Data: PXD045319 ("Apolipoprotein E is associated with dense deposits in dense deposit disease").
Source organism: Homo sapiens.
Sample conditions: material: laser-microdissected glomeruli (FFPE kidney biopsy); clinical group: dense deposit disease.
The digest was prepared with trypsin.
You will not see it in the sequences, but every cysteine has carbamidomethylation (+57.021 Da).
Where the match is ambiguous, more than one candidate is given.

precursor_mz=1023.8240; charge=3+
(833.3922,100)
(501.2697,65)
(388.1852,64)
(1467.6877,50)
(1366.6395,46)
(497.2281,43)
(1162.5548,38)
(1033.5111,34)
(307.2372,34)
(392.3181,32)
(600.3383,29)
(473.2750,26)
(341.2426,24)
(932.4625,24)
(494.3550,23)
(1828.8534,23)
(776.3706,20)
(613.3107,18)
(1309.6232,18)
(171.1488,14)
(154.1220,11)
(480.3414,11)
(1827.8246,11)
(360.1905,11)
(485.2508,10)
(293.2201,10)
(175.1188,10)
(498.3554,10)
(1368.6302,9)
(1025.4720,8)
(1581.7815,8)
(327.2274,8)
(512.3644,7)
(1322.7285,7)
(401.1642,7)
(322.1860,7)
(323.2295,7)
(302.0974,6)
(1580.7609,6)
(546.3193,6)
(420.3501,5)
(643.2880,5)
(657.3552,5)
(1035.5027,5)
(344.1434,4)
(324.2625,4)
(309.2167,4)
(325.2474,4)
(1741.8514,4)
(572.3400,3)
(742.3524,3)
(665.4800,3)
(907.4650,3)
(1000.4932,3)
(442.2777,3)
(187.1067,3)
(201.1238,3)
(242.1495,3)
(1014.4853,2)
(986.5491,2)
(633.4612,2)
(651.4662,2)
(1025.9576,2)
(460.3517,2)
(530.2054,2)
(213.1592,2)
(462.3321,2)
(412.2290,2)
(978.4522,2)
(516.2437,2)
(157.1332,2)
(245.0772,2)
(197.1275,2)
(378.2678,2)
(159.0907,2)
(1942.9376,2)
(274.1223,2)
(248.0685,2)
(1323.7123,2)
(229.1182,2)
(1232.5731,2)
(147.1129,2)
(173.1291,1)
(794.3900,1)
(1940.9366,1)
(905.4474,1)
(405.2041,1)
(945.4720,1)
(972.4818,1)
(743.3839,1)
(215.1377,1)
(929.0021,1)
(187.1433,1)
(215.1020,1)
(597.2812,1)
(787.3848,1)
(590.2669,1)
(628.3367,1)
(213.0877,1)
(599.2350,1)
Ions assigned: y1 (175.1188), y2 (322.1860), y3 (485.2508), y4 (613.3107), y5 (776.3706), y6 (833.3922), y7 (932.4625), y8 (1033.5111), y9 (1162.5548), y10 (1309.6232), y11 (1366.6395), y12 (1467.6877), y13 (1580.7609), y15 (1827.8246), y16 (1940.9366), b3 (388.1852), b4 (501.2697), b5 (600.3383), b6 (657.3552), b9 (1000.4932), a2 (197.1275), a3 (360.1905), a4 (473.2750), a5 (572.3400), IS-28 internal (173.1291), DV-28 internal (187.1067), LT-28 internal (187.1433), IS internal (201.1238), LV internal (213.1592), DV internal (215.1020), LT internal (215.1377), VE internal (229.1182), ED internal (245.0772), SC internal (248.0685), CL internal (274.1223), GED internal (302.0974), EDV internal (344.1434), VGED internal (401.1642)
Ranking:
1. [-17.0265]-QLYLVGEDVEISCLTGFETVGYQYFR	0.99
Modifications: cyclisation to pyroglutamate on the N-terminus; Formula: C141H205N31O44S; Mass error: +0.8 ppm; Matched intensity: 62%; Bond coverage: 20 of 25; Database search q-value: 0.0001; Protein match: Complement component C6 (C6, P13671); Organism: Homo sapiens; Observed mass: 3068.450 Da